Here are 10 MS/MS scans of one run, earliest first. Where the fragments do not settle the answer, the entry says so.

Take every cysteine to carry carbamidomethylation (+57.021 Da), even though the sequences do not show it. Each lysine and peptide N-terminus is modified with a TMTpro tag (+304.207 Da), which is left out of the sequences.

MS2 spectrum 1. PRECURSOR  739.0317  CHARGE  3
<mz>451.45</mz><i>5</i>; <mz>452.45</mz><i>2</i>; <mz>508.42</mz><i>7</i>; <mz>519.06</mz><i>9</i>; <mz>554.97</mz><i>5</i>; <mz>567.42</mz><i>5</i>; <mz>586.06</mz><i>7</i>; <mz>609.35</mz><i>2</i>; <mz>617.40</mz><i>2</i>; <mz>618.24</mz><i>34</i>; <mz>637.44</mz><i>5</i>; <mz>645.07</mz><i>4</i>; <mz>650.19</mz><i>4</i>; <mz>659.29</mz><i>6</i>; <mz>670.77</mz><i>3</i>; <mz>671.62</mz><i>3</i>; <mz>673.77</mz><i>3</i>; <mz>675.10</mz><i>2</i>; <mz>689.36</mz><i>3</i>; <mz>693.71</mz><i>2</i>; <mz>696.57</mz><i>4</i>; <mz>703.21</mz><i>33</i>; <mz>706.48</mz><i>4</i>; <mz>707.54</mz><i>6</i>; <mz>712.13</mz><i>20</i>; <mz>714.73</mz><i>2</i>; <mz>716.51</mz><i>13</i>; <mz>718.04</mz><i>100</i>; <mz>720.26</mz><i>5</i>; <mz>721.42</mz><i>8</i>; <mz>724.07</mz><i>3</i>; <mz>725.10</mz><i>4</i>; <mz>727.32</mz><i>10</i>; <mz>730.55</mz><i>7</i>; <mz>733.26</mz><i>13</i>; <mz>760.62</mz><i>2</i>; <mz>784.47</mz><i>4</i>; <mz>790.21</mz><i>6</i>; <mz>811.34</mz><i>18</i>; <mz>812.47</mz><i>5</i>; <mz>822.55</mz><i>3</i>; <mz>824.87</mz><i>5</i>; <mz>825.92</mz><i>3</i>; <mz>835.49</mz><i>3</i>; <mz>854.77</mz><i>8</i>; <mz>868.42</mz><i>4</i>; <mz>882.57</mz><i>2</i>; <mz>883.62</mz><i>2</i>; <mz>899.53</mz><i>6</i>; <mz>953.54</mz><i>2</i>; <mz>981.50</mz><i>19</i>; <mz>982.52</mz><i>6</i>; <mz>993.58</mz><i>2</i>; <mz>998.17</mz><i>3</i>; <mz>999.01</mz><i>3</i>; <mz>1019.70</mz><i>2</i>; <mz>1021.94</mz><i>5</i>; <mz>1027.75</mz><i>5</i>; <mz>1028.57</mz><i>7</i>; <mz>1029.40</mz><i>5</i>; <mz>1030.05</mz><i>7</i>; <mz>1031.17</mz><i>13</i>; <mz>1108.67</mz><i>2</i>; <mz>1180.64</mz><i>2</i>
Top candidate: FDEN[Deamidated]GLPTHDM[Oxidation]EGK
Est. probability: 98%
Not ruled out: -
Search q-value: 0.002
Taxon: Homo sapiens
Peak labels: 451.45 y1, 508.42 y2, 519.06 y6++, 567.42 b2, 618.24 y8++, 637.44 y3, 703.21 y10++, 716.51 b10++, 733.26 prec-H2O+++, 784.47 y4, 811.34 b4, 812.47 b4 isotope, 868.42 b5, 899.53 y5, 981.50 b6, 982.52 b6 isotope

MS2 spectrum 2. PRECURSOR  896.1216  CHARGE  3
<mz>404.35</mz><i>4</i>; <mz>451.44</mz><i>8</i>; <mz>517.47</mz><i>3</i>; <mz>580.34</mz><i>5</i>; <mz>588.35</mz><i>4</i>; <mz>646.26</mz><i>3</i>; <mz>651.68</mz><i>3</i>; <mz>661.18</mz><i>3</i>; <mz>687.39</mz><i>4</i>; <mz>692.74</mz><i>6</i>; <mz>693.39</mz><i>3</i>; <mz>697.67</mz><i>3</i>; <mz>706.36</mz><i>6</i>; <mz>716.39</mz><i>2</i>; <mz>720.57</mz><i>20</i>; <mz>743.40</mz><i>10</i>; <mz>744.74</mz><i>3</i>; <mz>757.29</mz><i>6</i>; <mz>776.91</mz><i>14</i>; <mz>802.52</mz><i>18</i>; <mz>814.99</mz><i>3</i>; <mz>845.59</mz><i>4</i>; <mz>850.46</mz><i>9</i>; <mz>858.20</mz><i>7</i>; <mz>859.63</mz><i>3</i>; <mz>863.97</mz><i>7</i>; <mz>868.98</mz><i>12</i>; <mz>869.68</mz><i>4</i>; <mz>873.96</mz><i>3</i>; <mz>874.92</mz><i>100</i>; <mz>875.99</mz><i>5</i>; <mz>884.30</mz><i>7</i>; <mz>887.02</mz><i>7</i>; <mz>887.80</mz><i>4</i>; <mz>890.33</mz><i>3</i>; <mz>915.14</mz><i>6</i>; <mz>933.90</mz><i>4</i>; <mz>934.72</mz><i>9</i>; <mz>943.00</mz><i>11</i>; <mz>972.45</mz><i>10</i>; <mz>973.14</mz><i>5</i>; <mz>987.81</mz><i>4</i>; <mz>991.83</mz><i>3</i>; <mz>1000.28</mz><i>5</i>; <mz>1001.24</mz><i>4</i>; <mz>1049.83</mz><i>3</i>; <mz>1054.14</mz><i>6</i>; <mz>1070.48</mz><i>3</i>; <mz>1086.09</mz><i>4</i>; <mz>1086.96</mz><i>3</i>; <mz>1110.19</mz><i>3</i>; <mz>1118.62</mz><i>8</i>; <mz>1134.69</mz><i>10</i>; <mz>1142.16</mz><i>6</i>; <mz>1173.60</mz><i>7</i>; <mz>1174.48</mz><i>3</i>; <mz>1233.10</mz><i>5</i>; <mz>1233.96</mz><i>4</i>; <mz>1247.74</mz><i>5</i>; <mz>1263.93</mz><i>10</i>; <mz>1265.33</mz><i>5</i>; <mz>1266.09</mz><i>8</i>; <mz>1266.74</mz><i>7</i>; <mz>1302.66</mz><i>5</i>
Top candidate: VLAVN[Deamidated]QENEHLM[Oxidation]EDYEK
Est. probability: 85%
Not ruled out: VLAVNQEN[Deamidated]EHLM[Oxidation]EDYEK (confidence 10%)
These differ only in where the modification sits.
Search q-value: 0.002
Taxon: Homo sapiens
Peak labels (first sequence): 404.35 b1, 451.44 y1, 517.47 b2, 580.34 y2, 588.35 b3, 687.39 b4, 720.57 b10++, 743.40 y3, 776.91 b11++, 802.52 b5, 850.46 b12++, 915.14 b13++, 943.00 y12++, 972.45 b14++, 1054.14 b15++, 1118.62 b16++, 1134.69 y6, 1142.16 y16++, 1173.60 b8, 1174.48 b8 isotope, 1247.74 y7, 1302.66 b9

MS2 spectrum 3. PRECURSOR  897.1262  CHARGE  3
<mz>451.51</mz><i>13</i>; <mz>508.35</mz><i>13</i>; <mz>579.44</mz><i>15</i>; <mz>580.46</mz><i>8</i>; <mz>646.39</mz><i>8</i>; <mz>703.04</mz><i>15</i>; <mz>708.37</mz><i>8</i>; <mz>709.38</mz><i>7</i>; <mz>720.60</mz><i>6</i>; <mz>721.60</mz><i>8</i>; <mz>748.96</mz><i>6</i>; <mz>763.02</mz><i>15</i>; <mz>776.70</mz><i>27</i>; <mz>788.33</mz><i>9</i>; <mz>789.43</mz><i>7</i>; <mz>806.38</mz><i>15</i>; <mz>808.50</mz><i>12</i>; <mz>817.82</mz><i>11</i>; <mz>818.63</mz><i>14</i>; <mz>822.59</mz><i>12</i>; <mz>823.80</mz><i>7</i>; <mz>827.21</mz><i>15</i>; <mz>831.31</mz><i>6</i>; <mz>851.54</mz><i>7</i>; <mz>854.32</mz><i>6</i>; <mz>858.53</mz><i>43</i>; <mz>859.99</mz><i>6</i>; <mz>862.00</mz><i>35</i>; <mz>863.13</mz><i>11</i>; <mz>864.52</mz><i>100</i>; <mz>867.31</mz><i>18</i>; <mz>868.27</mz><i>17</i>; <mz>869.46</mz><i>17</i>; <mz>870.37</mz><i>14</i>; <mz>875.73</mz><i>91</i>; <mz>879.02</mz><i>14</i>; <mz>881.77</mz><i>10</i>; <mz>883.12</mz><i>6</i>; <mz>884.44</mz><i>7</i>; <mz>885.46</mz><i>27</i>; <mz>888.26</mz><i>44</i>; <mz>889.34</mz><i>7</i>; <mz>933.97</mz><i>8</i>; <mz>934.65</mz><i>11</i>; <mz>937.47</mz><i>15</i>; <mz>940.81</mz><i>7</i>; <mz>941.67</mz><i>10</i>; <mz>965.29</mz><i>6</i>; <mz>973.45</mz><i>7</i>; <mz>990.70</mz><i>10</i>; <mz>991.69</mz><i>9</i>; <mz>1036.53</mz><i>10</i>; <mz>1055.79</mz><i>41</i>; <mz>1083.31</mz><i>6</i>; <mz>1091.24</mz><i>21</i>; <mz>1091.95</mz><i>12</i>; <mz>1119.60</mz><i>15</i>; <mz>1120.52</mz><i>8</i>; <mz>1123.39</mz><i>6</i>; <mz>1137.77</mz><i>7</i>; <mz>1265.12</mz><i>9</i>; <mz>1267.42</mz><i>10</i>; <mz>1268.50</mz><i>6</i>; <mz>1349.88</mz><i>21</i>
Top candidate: MHSPQTSAM[Oxidation]LFTVDNEAGK isolated at M+1
Est. probability: 85%
Not ruled out: M[Oxidation]HSPQTSAMLFTVDNEAGK isolated at M+1 (confidence 10%)
These differ only in where the modification sits.
Taxon: Homo sapiens
Peak labels (first sequence): 508.35 y2, 579.44 y3, 646.39 b9++, 703.04 b10++, 708.37 y4, 776.70 b11++, 808.50 y12++, 822.59 y5, 827.21 b12++, 885.46 b5, 933.97 b14++, 937.47 y6, 1036.53 y7, 1055.79 b16++, 1091.24 b17++, 1119.60 b18++ or y8-H2O

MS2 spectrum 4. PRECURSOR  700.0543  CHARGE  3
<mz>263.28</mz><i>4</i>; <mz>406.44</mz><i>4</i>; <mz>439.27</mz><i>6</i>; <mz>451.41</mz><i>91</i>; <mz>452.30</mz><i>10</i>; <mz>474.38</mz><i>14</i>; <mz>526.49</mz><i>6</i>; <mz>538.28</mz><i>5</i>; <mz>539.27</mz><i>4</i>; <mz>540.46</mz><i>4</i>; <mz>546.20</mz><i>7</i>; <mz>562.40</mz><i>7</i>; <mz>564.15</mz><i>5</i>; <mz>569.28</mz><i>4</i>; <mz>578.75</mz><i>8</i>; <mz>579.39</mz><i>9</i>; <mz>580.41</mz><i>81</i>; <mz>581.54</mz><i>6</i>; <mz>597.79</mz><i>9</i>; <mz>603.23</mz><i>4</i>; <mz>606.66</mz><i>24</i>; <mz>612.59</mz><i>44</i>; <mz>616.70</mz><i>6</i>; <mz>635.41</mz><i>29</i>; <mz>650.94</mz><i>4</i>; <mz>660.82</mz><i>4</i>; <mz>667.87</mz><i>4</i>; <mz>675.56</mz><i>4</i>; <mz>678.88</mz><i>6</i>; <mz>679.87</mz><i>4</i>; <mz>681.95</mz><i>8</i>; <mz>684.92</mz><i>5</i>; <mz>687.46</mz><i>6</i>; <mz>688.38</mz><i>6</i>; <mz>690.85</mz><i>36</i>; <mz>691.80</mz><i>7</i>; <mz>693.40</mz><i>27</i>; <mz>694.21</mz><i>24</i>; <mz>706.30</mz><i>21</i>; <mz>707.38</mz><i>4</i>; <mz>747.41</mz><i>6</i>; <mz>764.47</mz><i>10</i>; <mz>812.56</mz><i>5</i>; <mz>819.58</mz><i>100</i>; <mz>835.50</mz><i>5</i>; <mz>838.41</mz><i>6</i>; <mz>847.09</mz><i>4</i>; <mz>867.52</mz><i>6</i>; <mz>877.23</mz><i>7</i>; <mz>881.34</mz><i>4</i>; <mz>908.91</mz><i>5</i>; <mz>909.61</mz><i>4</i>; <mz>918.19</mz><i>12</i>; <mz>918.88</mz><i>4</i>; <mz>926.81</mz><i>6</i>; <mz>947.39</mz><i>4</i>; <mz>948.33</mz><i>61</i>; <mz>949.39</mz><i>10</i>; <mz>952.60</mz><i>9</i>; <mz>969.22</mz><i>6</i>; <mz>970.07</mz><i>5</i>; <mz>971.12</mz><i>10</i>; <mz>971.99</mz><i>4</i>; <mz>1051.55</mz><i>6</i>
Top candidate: TPLMEAVVNNHLEVAR isolated at M+1
Est. probability: 99%
Not ruled out: -
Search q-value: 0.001
Taxon: Homo sapiens
Peak labels: 406.44 b1, 451.41 y12+++, 474.38 y4, 706.30 y6-H2O, 747.41 b4, 812.56 b12++, 838.41 y7, 947.39 b6, 952.60 y8, 1051.55 y9

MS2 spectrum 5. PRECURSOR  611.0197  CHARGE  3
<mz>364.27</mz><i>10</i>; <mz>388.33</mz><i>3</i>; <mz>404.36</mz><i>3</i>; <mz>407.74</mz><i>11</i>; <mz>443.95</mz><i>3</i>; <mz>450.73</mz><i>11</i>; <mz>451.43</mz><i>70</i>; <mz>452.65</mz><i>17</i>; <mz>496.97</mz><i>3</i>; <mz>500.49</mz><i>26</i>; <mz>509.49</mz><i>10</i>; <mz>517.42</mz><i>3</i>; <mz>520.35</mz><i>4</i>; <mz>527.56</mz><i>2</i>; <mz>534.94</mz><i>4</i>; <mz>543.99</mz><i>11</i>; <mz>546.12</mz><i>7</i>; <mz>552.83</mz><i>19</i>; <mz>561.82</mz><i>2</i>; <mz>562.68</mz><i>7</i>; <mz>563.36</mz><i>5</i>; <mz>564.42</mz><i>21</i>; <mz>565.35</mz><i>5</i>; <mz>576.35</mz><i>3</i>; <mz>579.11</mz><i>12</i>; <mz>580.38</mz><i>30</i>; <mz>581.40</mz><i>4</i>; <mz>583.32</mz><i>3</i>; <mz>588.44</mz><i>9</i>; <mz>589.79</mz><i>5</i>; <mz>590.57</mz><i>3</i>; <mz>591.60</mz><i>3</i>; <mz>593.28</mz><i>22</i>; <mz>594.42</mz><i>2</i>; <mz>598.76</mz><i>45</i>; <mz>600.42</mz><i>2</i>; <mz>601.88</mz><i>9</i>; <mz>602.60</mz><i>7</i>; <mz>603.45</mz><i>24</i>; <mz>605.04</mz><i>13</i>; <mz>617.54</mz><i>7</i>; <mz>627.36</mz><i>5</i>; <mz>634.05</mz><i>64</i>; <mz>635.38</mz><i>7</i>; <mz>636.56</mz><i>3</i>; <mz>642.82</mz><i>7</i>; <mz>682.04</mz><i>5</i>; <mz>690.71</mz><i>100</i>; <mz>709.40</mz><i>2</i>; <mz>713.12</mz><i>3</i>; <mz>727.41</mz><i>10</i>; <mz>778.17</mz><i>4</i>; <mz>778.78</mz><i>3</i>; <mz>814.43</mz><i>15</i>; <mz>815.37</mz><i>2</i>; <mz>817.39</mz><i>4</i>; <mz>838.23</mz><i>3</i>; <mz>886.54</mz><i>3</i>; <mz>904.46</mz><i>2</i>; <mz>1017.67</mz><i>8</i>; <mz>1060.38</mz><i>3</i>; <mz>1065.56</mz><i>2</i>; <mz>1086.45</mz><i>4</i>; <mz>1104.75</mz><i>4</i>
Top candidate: VLANN[Deamidated]SLSFEK
Est. probability: 70%
Not ruled out: VLAN[Deamidated]NSLSFEK (confidence 25%)
These differ only in where the modification sits.
Taxon: Homo sapiens
Peak labels (first sequence): 364.27 y3++, 404.36 b1, 407.74 y4++, 451.43 y1, 500.49 b7-H2O++, 509.49 b7++, 517.42 b2, 543.99 b8-H2O++, 552.83 b8++, 563.36 y2-NH3, 580.38 y2, 581.40 y2 isotope, 588.44 b3, 605.04 prec-H2O+++, 690.71 b10++, 709.40 y3-H2O, 727.41 y3, 814.43 y4, 815.37 y4 isotope, 886.54 b6-H2O, 904.46 b6, 1017.67 b7, 1104.75 b8

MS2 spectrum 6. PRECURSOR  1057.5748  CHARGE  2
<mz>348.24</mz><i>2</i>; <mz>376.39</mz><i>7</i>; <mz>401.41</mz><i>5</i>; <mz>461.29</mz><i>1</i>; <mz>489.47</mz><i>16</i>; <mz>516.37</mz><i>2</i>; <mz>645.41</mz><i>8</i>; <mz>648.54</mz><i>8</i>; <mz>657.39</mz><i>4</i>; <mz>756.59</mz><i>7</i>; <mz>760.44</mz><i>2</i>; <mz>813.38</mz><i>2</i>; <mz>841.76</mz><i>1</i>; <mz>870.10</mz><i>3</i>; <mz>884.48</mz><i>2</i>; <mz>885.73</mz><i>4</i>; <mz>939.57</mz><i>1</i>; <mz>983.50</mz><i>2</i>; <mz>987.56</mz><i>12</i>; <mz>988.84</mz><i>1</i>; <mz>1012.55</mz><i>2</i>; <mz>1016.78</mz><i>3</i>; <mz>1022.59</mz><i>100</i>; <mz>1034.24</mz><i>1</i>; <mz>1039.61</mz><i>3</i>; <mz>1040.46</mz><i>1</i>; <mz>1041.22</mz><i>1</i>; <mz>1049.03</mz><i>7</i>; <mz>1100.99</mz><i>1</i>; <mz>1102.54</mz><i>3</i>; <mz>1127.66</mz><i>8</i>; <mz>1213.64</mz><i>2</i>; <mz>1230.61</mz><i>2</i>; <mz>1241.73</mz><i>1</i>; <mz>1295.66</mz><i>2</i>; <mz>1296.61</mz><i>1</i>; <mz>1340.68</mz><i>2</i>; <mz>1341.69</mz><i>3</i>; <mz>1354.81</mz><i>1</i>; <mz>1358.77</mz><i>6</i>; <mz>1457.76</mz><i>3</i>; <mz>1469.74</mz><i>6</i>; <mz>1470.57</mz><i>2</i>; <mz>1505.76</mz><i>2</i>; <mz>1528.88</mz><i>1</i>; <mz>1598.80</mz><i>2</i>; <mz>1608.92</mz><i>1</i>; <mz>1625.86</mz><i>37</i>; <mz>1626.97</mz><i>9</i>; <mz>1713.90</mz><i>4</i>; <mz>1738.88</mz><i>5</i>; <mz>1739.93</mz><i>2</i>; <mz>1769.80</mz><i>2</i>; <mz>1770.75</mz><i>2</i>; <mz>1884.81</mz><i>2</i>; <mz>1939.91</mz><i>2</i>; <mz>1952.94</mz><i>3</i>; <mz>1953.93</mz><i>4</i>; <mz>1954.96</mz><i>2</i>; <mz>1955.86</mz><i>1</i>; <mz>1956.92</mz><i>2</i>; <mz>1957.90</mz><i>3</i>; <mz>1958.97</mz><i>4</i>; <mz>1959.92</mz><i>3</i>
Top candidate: ALPAVQQN[Deamidated]NLDEDLIR
Est. probability: 99%
Not ruled out: -
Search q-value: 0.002
Taxon: Homo sapiens
Peak labels: 348.24 a1, 376.39 b1, 401.41 y3, 489.47 b2, 516.37 y4, 645.41 y5, 657.39 b4, 756.59 b5, 760.44 y6, 870.10 y15++, 884.48 b6, 987.56 y8, 1012.55 b7, 1102.54 y9, 1127.66 b8, 1241.73 b9, 1341.69 y11-NH3, 1354.81 b10, 1358.77 y11, 1457.76 y12, 1469.74 b11, 1470.57 b11 isotope, 1625.86 y14, 1626.97 y14 isotope, 1713.90 b13, 1738.88 y15, 1739.93 y15 isotope, 1939.91 b15

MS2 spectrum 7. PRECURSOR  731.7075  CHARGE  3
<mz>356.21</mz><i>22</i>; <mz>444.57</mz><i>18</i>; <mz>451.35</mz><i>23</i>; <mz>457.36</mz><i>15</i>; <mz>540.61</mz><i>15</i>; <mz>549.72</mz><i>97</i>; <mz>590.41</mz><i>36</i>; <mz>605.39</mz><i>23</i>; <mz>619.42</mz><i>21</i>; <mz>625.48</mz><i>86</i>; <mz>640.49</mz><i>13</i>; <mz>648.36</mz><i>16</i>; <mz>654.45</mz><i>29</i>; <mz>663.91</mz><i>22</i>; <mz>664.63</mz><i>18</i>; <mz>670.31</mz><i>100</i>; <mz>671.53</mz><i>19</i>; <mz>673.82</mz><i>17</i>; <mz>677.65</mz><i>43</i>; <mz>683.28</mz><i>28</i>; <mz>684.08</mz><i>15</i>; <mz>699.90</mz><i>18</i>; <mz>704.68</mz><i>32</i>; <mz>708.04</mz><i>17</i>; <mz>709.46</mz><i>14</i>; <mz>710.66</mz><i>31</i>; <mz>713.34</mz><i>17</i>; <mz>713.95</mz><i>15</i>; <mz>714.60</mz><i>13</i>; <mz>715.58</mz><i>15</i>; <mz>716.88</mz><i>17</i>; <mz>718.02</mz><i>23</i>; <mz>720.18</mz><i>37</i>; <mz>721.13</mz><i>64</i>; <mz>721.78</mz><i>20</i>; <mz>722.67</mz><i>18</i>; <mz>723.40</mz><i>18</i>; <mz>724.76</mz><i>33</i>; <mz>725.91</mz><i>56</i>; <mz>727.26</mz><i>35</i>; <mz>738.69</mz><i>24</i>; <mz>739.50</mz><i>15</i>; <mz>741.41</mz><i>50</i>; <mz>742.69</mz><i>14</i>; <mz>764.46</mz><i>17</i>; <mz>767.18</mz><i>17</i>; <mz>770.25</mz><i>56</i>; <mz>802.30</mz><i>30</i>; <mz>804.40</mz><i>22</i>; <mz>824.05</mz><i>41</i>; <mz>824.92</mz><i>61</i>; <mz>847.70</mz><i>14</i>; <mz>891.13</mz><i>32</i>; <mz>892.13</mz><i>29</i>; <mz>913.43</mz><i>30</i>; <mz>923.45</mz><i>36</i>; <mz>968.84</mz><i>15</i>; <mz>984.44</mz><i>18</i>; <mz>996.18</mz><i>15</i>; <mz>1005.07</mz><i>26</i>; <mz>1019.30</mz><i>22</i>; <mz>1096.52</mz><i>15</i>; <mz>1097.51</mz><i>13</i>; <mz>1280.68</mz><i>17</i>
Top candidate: SWYPEELAWHTNLSR
Est. probability: 65%
Not ruled out: -
Peak labels: 457.36 y7++, 549.72 y9++, 590.41 y5, 709.46 y6-H2O, 713.34 a3, 723.40 b3-H2O, 725.91 prec-H2O+++, 727.26 y6 or y12++, 741.41 b3, 802.30 b10++, 913.43 y7, 984.44 y8, 1096.52 b6, 1280.68 b8

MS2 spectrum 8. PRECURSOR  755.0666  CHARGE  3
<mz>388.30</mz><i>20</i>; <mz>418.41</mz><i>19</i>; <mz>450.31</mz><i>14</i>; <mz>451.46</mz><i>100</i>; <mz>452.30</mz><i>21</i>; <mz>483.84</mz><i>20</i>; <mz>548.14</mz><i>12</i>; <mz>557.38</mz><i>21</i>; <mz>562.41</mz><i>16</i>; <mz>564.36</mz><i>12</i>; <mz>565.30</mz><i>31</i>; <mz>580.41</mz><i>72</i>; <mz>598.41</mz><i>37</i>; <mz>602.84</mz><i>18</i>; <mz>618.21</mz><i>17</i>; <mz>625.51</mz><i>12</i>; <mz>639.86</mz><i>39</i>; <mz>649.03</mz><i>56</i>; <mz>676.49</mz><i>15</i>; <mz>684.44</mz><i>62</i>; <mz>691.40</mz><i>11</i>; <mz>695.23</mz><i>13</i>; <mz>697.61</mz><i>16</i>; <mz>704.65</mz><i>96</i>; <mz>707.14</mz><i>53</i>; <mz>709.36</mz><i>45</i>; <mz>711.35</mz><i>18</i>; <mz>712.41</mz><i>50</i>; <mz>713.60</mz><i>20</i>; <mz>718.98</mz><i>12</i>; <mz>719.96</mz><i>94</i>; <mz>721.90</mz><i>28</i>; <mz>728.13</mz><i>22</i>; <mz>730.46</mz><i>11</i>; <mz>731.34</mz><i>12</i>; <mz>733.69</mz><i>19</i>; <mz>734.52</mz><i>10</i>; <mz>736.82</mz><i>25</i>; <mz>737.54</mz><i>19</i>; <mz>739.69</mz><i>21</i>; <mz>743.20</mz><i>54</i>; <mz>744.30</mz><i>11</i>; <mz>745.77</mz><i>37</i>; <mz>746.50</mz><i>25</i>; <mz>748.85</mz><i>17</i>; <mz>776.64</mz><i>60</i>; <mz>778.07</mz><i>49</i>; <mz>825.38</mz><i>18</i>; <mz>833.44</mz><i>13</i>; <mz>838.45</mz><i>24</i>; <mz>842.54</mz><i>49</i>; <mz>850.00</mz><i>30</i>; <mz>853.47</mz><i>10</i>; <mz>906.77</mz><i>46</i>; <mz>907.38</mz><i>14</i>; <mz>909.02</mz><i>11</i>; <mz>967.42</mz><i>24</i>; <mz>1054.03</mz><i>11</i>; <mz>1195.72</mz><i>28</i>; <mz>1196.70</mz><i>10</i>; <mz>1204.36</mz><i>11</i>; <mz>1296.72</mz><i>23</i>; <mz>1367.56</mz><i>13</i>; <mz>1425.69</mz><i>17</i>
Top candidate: IAEFTTN[Deamidated]LTEEEEK
Est. probability: 55%
Not ruled out: -
Peak labels: 418.41 b1, 451.46 y1, 452.30 y1 isotope, 562.41 y2-H2O, 580.41 y2, 598.41 b8++, 618.21 b3, 639.86 b9-H2O++ or y8-H2O++, 649.03 y8++ or b9++, 691.40 y3-H2O, 704.65 b10-H2O++, 709.36 y3, 778.07 b11++, 833.44 b12-H2O++, 838.45 y4, 842.54 b12++, 906.77 b13++, 967.42 y5 or b6, 1195.72 b8, 1196.70 b8 isotope, 1296.72 b9 or y8, 1425.69 b10

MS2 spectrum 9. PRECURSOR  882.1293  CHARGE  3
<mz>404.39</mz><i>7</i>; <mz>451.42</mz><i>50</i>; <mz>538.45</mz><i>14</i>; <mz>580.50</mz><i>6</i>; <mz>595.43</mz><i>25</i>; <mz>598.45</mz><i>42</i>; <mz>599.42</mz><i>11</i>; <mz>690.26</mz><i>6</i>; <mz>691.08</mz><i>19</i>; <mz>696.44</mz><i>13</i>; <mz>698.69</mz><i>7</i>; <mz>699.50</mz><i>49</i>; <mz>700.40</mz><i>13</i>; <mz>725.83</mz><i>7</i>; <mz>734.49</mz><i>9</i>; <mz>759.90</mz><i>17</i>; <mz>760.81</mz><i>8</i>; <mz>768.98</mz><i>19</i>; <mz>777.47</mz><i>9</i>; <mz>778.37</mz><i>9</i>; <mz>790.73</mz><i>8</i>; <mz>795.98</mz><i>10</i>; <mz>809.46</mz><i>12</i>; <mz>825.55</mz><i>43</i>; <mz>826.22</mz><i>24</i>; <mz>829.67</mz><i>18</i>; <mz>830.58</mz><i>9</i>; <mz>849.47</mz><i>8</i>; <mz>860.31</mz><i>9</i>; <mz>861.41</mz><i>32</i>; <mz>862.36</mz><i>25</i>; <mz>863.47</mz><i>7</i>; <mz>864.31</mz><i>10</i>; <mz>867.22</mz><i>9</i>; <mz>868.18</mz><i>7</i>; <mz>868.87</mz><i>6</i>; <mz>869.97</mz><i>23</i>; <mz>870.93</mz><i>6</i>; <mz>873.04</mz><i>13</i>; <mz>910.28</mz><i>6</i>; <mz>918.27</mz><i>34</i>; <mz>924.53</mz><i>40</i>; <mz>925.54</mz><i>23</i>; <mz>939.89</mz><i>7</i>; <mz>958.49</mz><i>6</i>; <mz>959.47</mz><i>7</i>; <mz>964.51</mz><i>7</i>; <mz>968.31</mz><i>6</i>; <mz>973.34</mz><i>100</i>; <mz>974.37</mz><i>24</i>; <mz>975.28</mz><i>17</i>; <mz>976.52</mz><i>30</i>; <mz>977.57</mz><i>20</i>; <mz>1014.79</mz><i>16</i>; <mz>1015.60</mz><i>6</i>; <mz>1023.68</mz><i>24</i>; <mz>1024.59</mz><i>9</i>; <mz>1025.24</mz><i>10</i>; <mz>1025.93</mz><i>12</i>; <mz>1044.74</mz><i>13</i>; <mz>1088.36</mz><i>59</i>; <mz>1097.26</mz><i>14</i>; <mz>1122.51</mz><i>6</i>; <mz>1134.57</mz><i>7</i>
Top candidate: NLSASFPTEESSINYTFK isolated at M+1
Est. probability: 95%
Not ruled out: -
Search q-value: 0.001
Peak labels: 451.42 y1, 580.50 y2-H2O, 598.45 y2, 599.42 y2 isotope, 691.08 b10++, 699.50 y3, 700.40 y3 isotope, 734.49 b11++, 768.98 b12-H2O++, 777.47 b5, 825.55 b13-H2O++, 924.53 b6, 925.54 b6 isotope, 958.49 y5-H2O, 959.47 y5-NH3, 973.34 b15++, 976.52 y5, 1023.68 b16++, 1088.36 b17-H2O++, 1097.26 b17++, 1122.51 b8

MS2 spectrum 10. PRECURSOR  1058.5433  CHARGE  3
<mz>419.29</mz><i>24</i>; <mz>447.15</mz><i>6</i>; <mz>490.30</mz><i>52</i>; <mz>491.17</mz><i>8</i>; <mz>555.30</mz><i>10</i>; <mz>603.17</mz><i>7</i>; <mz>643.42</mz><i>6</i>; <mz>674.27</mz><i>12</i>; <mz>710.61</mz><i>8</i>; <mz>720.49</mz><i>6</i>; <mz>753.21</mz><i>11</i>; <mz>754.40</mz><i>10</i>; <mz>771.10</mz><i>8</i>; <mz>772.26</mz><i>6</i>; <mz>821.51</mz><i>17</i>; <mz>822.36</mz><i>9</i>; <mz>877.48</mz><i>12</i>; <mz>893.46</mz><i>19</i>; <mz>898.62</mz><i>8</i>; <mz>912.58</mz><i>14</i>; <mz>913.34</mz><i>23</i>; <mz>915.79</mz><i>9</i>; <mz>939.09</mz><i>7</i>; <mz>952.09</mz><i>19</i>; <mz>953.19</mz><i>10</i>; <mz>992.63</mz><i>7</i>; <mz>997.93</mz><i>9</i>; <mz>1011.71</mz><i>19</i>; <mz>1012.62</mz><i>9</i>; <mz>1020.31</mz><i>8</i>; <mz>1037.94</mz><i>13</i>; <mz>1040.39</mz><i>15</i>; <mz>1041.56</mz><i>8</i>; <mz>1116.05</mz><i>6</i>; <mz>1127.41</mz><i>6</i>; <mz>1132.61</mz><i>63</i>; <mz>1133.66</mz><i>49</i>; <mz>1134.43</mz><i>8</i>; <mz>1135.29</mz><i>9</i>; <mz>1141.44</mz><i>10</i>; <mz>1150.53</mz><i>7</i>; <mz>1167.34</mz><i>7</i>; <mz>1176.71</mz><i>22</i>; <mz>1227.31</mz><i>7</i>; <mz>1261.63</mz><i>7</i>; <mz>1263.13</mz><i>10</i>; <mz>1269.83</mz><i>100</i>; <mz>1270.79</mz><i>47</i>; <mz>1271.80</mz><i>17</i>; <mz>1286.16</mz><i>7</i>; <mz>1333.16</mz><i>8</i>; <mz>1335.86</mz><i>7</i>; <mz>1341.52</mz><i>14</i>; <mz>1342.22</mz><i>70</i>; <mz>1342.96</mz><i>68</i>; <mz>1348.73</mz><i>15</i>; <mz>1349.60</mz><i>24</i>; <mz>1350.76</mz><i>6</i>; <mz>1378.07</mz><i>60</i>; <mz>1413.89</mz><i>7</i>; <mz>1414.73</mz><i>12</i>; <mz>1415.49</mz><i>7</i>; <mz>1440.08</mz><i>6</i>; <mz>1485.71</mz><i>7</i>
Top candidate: NQFQAFTQPATDGLSEPDVFAIAPFR isolated at M+2
Est. probability: 99%
Not ruled out: -
Taxon: Homo sapiens
Peak labels: 419.29 y3 or b1, 490.30 y4, 491.17 y4 isotope, 821.51 y7, 822.36 y7 isotope, 893.46 b5, 912.58 b14++, 952.09 y18++, 1011.71 b16-H2O++, 1132.61 y10, 1133.66 y10 isotope, 1261.63 y11, 1269.83 b8, 1270.79 b8 isotope, 1341.52 b22++, 1348.73 y12

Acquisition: The sample under study is from Homo sapiens. Digestion was done with trypsin. The measurements used Orbitrap Fusion Lumos as the mass spectrometer and CID for fragmentation. MS2 resolution: low (0.5 m/z tolerance).